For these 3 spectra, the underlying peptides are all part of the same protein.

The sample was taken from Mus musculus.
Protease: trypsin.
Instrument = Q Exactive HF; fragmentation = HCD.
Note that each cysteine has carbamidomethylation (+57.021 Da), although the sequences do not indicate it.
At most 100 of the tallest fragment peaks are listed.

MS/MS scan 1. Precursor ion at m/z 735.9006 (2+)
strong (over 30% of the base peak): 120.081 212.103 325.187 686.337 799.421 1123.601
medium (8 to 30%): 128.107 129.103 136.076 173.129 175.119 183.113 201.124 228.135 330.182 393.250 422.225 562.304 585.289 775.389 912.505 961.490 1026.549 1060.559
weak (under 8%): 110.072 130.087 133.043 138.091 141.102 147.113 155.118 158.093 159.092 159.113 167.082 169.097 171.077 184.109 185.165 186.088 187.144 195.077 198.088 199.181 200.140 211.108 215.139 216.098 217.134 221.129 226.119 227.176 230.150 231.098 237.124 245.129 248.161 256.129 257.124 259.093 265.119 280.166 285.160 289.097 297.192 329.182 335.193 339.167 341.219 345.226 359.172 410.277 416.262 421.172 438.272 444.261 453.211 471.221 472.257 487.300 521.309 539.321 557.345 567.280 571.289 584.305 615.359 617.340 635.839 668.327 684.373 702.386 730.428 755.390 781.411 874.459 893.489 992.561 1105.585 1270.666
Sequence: VTFPNLITYSSTK, probability 99%
Fragment assignments: Imm-F 120.081, y1-H2O 129.103, y1-NH3 130.087, Imm-Y 136.076, y1 147.113, a2 173.129, b2-H2O 183.113, internal PN-CO 184.109, internal IT-CO 187.144, internal LI-CO 199.181, internal NL-CO 200.140, b2 201.124, internal PN 212.103, internal IT 215.139, internal FP-CO 217.134, internal LI 227.176, internal NL 228.135, y2-H2O 230.150, internal TY-CO 237.124, internal FP 245.129, y2 248.161, internal TY 265.119, internal PNL 325.187, b3-H2O 330.182, y3 335.193, internal NLI 341.219, internal FPN 359.172, y4 422.225, internal PNLI 438.272, internal FPNL 472.257, internal PNLIT 539.321, y10++ 562.304, y5-H2O 567.280, y5 585.289, y11++ 635.839, y6-H2O 668.327, y6 686.337, internal PNLITY 702.386, y7-H2O 781.411, y7 799.421, y8 912.505, y9 1026.549, y10-H2O 1105.585, y10 1123.601, y11 1270.666

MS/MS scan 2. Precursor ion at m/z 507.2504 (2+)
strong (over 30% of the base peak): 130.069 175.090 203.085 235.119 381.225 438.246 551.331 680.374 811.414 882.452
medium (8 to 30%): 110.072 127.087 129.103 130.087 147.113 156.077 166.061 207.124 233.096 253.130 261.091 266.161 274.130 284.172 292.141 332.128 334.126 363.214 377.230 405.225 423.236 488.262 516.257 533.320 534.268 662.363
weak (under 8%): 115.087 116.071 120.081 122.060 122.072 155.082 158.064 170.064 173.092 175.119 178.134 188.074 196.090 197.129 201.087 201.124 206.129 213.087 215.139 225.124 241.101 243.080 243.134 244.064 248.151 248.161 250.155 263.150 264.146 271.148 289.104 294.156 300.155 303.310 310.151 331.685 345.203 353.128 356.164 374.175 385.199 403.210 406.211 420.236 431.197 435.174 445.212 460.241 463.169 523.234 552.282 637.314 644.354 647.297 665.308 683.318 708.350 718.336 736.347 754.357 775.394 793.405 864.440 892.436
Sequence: MAMELGPHK, probability 99%
Fragment assignments: Imm-H 110.072, internal GP-CO 127.087, y1-H2O 129.103, y1-NH3 130.087, y1 147.113, internal GP 155.082, a2 175.090, b2 203.085, internal PH-CO 207.124, internal EL-CO 215.139, internal EL-H2O 225.124, internal ME-CO 233.096, internal PH 235.119, internal ME-H2O 243.080, internal EL 243.134, internal ME 261.091, y2-H2O 266.161, y2 284.172, internal GPH 292.141, internal ELG 300.155, y6-H2O++ 331.685, internal AME 332.128, b3 334.126, internal MEL-H2O 356.164, y3-H2O 363.214, internal MEL 374.175, y3 381.225, internal LGPH 405.225, y7++ 406.211, y4-H2O 420.236, internal MELG 431.197, a4 435.174, y4 438.246, internal AMEL 445.212, b4 463.169, y5 551.331, y6-H2O 662.363, y6 680.374, y7-H2O 793.405, y7 811.414, y8-H2O 864.440, y8 882.452

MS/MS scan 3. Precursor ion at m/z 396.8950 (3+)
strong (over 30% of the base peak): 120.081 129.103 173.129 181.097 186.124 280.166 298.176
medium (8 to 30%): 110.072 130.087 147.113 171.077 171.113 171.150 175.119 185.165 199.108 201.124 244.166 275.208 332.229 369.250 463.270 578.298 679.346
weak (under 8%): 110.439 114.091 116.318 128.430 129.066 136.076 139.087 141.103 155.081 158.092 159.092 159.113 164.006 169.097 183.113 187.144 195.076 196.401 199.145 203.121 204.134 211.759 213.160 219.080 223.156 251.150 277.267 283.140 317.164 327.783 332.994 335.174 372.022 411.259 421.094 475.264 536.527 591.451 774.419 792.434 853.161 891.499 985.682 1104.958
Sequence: PTVVLTDMGKK, probability 99%
Fragment assignments: y1-H2O 129.103, y1-NH3 130.087, y1 147.113, a2 171.113, b2-H2O 181.097, b2 199.108, y2 275.208, b3-H2O 280.166, b3 298.176, internal MGK 317.164, y3 332.229, y4 463.270, y5 578.298, y6 679.346, y7-H2O 774.419, y7 792.434, y8 891.499

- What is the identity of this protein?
  Carbonyl reductase [NADPH] 2 (Cbr2, P08074).

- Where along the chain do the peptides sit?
  VTFPNLITYSSTK (141-153), MAMELGPHK (163-171), PTVVLTDMGKK (179-189).

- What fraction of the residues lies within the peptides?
  Coverage by residue: 33 of 244 (14%).